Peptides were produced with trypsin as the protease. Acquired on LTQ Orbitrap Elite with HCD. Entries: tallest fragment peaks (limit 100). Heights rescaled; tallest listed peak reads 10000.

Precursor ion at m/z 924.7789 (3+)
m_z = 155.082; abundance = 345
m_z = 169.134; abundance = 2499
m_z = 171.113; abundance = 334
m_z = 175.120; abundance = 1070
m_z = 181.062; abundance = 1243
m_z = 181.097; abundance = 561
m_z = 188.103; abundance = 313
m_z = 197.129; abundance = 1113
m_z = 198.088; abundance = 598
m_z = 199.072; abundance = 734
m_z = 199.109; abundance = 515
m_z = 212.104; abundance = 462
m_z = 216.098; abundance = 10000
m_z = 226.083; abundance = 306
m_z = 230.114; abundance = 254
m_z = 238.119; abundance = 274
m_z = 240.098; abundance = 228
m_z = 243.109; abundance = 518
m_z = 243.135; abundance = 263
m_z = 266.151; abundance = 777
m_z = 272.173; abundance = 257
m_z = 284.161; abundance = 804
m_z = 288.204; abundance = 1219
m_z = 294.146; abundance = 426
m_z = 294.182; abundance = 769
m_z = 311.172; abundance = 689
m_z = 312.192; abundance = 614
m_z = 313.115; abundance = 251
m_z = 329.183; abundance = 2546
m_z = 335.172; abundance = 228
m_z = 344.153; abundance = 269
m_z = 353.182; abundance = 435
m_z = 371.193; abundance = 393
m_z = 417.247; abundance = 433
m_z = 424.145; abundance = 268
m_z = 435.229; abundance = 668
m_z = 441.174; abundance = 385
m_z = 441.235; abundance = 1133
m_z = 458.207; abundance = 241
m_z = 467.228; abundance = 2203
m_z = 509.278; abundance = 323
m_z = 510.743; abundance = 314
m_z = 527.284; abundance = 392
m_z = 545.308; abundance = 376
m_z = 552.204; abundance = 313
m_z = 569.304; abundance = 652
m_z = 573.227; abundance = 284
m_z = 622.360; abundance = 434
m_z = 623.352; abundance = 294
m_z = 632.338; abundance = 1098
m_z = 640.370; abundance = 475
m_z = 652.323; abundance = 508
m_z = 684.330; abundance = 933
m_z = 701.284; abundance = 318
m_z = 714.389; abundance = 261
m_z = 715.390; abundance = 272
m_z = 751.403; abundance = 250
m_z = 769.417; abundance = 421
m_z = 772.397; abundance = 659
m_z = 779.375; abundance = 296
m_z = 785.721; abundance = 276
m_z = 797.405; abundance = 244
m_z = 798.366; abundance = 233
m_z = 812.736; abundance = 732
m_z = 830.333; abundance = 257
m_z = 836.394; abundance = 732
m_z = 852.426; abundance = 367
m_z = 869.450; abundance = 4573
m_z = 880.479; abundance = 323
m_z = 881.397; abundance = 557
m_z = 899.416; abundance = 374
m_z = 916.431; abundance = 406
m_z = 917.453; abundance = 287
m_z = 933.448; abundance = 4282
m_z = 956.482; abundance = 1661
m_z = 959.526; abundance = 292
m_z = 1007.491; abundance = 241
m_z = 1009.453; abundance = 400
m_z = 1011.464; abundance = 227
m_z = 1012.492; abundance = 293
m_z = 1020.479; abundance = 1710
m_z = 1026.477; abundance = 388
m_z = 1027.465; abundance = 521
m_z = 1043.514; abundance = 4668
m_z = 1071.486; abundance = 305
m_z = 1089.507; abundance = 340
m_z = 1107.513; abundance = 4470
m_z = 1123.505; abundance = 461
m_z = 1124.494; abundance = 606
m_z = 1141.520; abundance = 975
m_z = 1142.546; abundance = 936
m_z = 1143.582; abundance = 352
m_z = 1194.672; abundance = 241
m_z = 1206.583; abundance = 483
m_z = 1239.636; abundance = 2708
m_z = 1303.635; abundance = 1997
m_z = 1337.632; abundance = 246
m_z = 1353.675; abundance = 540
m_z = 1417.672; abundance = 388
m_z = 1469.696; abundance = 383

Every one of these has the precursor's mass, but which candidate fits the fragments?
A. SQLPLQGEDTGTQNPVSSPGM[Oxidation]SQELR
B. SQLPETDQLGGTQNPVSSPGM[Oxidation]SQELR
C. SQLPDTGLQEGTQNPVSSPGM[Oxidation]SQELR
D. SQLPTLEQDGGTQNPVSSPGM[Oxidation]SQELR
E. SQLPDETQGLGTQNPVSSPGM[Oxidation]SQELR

Best fit: D
The counts of b and y ions that match are 19 for A, 21 for B, 19 for C, 23 for D and 20 for E.

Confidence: firm
Explained peaks: {"155.082": "internal-PG", "169.134": "internal-PV-CO", "171.113": "internal-PT-CO", "175.120": "y1", "181.097": "internal-PT-H2O", "188.103": "a2", "197.129": "internal-PV", "198.088": "b2-H2O", "199.072": "b2-NH3", "199.109": "internal-PT", "212.104": "internal-NP", "216.098": "b2", "230.114": "internal-TQ", "243.109": "internal-QN", "243.135": "internal-LE", "266.151": "internal-PVS-H2O", "284.161": "internal-PVS", "288.204": "y2", "294.182": "internal-LPT-H2O", "311.172": "b3-H2O", "312.192": "internal-LPT", "329.183": "b3", "353.182": "internal-LEQ-H2O", "371.193": "internal-LEQ", "417.247": "y3", "435.229": "y8-CH4SO^2", "441.235": "internal-PTLE", "467.228": "y8^2", "509.278": "b5-H2O", "510.743": "y9^2", "527.284": "b5", "545.308": "y4", "622.360": "b6-H2O", "632.338": "y5", "640.370": "b6", "652.323": "y12^2", "751.403": "b7-H2O", "769.417": "b7", "772.397": "y7-CH4SO", "779.375": "y6", "836.394": "y7", "869.450": "y8-CH4SO", "916.431": "y8-NH3", "933.448": "y8", "956.482": "y9-CH4SO", "1012.492": "b9", "1020.479": "y9", "1043.514": "y10-CH4SO", "1089.507": "y10-H2O", "1107.513": "y10", "1206.583": "y11", "1239.636": "y12-CH4SO", "1303.635": "y12", "1337.632": "b13-H2O", "1353.675": "y13-CH4SO", "1417.672": "y13", "1469.696": "b14"}